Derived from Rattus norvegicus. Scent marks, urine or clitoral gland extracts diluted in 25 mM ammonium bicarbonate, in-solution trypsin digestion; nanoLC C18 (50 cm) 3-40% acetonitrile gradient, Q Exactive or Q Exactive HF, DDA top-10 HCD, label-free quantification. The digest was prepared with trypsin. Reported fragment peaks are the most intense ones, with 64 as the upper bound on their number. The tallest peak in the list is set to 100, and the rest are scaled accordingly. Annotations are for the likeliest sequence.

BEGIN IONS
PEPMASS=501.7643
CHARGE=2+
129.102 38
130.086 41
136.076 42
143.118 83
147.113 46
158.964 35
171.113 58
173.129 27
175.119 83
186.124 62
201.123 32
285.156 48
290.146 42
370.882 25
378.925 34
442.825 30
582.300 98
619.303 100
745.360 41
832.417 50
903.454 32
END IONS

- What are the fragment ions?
  m/z 175.119: y1
m/z 290.146: y2
m/z 619.303: y5
m/z 832.417: y7
m/z 903.454: y8
m/z 171.113: b2
m/z 285.156: b3
m/z 143.118: a2
m/z 173.129: int(SI-CO)
m/z 201.123: int(SI)

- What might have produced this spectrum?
  VANVSIEDR (prob. 0.99)